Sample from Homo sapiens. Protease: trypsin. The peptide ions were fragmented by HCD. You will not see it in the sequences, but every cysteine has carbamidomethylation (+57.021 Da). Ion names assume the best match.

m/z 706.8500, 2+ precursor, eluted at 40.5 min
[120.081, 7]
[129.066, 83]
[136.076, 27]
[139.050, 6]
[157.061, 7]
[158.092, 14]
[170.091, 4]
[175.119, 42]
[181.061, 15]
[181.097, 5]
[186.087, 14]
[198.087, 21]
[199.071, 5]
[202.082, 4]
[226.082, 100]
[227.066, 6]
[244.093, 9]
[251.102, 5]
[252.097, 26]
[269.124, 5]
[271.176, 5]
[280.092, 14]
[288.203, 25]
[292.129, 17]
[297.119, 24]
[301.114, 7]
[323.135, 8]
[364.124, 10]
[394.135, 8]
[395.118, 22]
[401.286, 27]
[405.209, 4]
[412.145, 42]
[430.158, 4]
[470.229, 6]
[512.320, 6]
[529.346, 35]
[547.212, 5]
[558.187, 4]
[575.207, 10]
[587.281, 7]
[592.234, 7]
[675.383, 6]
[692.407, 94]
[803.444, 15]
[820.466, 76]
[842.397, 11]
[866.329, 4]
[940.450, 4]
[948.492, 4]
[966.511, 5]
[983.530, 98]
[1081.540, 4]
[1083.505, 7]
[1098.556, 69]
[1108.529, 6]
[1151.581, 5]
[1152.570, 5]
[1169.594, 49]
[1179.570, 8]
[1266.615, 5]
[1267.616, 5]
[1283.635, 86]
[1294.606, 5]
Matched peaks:
- 175.119: y1
- 288.203: y2
- 401.286: y3
- 529.346: y4
- 692.407: y5
- 820.466: y6
- 983.530: y7
- 1098.556: y8
- 1169.594: y9
- 1283.635: y10
- 244.093: b2
- 430.158: b4
- 158.092: y1-NH3
- 271.176: y2-NH3
- 512.320: y4-NH3
- 675.383: y5-NH3
- 803.444: y6-NH3
- 966.511: y7-NH3
- 1151.581: y9-H2O
- 1152.570: y9-NH3
- 1266.615: y10-NH3
- 226.082: b2-H2O
- 227.066: b2-NH3
- 297.119: b3-H2O
- 412.145: b4-H2O
- 575.207: b5-H2O
- 866.329: b7-H2O
- 186.087: int. NA
- 292.129: int. YQ
- 301.114: int. NAD
- 136.076: imm Y
- 1267.616: y10-NH3 isotope
Possible sequences:
1. [Acetyl]-SNADYQYQLLR - high
Modified residues: acetylation on the N-terminus
Molecular formula: C62H93N17O21
Mass error: +8.7 ppm
Bond coverage: 10 of 10
From protein: CCR4-NOT transcription complex subunit 7 (CNOT7, Q9UIV1)
Residues: 56-66
Species: Homo sapiens
Observed mass: 1411.685 Da